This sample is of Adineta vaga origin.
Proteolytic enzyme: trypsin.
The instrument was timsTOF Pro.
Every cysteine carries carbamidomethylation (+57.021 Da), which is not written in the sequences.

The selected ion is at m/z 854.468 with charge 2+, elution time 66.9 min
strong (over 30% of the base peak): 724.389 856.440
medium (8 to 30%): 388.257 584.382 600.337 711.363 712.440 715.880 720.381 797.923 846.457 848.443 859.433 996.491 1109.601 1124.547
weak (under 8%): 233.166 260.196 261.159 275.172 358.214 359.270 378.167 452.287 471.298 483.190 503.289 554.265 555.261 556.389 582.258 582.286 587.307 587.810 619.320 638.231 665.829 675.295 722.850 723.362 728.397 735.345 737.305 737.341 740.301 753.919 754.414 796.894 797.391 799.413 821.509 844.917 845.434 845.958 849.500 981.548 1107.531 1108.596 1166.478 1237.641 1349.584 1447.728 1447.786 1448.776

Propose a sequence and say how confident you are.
{"LFPLIQHMQPDLAGK": "99%"}

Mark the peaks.
724.389 (y13^2+); 996.491 (y9); 600.337 (y6); 859.433 (y8); 388.257 (y4); 797.923 (y14^2+); 846.457 (precursor-17^2+ iso1); 584.382 (b5); 1124.547 (y10); 711.363 (y7-17); 715.880 (y13-17^2+); 712.440 (b6); 452.287 (PLIQ internal); 358.214 (b3); 849.500 (b7); 233.166 (a2); 619.320 (y11^2+); 1107.531 (y10-17); 845.958 (precursor-17^2+); 1237.641 (y11); 728.397 (y7); 554.265 (y10-17^2+); 1108.596 (b9); 275.172 (y3); 503.289 (y5); 261.159 (b2); 471.298 (b4); 821.509 (a7); 556.389 (a5); 1447.786 (y13)

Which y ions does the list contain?
y3, y4, y5, y6, y7, y8, y9, y10, y11, y13 and y14.

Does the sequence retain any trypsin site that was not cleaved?
None.

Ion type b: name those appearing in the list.
b2, b3, b4, b5, b6, b7 and b9.